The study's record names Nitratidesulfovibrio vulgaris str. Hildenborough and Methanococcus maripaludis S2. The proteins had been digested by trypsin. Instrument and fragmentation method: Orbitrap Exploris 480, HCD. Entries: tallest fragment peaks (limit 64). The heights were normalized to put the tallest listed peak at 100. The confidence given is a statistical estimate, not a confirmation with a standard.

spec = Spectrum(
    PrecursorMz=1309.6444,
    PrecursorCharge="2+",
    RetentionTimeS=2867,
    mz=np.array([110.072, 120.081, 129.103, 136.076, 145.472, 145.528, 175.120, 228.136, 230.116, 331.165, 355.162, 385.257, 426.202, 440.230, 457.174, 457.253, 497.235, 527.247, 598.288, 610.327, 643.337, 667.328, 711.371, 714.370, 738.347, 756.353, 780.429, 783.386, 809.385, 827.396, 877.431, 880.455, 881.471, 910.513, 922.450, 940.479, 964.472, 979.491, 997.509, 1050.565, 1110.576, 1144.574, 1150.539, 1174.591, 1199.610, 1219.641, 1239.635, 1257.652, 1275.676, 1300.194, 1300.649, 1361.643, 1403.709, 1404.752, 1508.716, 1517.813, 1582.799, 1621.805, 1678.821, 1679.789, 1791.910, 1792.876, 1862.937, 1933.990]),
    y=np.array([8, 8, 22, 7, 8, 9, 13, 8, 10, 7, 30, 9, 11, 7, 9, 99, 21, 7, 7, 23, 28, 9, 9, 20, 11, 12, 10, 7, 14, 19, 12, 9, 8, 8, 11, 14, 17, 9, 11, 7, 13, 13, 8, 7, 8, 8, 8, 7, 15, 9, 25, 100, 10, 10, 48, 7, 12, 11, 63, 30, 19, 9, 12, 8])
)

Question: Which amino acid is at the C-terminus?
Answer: R (arginine).

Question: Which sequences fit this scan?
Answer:
1. TQTPEQAAIGLFPNWSYAWPANR [99%]

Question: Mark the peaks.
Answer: 1361.643 (y11), 457.253 (y4), 1678.821 (y14), 1508.716 (y12), 355.162 (int(PEQ)), 643.337 (y5), 1300.649 (precursor-H2O²⁺), 610.327 (int(PEQAAI)), 497.235 (int(PEQAA)), 714.370 (y6), 1791.910 (y15), 827.396 (b8), 964.472 (y8), 809.385 (b8-H2O), 940.479 (b9), 175.120 (y1), 1144.574 (y20²⁺), 1110.576 (b11), 1862.937 (y16), 877.431 (y7), 756.353 (b7), 997.509 (b10), 426.202 (int(PEQA)), 922.450 (b9-H2O), 1621.805 (y13), 738.347 (b7-H2O), 230.116 (b2), 979.491 (b10-H2O), 1239.635 (b12-H2O), 1933.990 (y17), 1150.539 (y9), 120.081 (imm F), 136.076 (imm Y), 1257.652 (b12), 440.230 (y4-NH3), 331.165 (b3)

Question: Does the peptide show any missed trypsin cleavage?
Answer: Missed cleavages: none.

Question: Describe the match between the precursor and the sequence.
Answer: The mass error is +1.1 ppm, as the calculated m/z is 1309.6430.

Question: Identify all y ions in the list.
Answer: y1, y4, y5, y6, y7, y8, y9, y11, y12, y13, y14, y15, y16, y17 and y20.

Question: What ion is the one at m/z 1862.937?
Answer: For m/z 1862.937, the assignment is y16: the last 16 residues (AIGLFPNWSYAWPANR), charge 1+.